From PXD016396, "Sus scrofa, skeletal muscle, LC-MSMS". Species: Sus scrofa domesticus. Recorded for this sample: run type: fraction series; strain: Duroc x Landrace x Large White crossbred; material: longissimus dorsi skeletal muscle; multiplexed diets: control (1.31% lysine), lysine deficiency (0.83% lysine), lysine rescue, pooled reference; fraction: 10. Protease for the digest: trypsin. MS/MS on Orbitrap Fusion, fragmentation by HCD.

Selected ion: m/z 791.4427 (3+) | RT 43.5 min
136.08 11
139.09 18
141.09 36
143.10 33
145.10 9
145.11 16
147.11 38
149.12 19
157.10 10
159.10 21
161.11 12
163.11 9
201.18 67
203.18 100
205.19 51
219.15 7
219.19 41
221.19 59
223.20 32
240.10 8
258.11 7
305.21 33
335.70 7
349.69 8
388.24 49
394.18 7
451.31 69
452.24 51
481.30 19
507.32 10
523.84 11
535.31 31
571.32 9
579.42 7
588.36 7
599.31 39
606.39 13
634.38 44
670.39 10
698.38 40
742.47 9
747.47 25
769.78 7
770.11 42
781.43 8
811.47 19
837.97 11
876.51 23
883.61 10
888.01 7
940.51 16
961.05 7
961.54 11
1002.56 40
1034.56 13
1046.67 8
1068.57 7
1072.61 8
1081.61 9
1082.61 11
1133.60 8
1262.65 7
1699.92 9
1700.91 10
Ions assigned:
136.08 → imm. Y
451.31 → y1
452.24 → b1
523.84 → y3 2+
535.31 → b2-CH4SO
571.32 → a2
588.36 → y4 2+
599.31 → b2
634.38 → b3-CH4SO
670.39 → a3
698.38 → b3
747.47 → b4-CH4SO
770.11 → precursor-CH4SO 3+
781.43 → y7 2+
811.47 → b4
837.97 → y8 2+
876.51 → b5-CH4SO
883.61 → y2
940.51 → b5
961.05 → y10 2+
1046.67 → y3
1068.57 → b6
1133.60 → b7-CH4SO
1262.65 → b8-CH4SO
Candidate: [+304.2054]-M[+15.9949]FVLEQEEYK[+304.2054]K[+304.2054] (secure)
Chemical formula: C87[13C]21H174N23[15N]3O30S
Explained intensity: 37%
Bonds covered: 10 of 10
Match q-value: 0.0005
Termini: one end was not made by the enzyme
Order not shown by the fragments: none